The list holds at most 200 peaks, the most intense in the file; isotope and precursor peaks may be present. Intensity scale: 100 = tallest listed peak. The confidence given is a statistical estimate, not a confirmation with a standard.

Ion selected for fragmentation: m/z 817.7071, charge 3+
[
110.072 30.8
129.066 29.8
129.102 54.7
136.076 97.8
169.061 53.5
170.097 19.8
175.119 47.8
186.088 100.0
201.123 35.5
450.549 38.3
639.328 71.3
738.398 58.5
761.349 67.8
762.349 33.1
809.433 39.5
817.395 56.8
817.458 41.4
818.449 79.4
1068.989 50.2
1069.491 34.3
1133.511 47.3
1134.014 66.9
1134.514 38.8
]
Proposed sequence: GQESANSDRFSNADYAVGYMLR (90%)
Molecular formula: C103H155N31O37S
Share of listed intensity explained: 59%
Protein match: Chitinase-3-like protein 1 (CHI3L1, A0A3Q2LG11)
Protein's organism: Equus caballus
What each peak is:
186.088: b_2
136.076: immonium Y
639.328: y_5
1134.014: y_20++ isotope
738.398: y_6
169.061: b_2-NH3
1068.989: y_19++
175.119: y_1
1133.511: y_20++
809.433: y_7
1134.514: y_20++ 2nd isotope
1069.491: y_19++ isotope

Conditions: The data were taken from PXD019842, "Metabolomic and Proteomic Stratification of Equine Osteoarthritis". Sampled organism(s): Equus caballus. The protease here was trypsin. Instrument for these spectra: Q Exactive.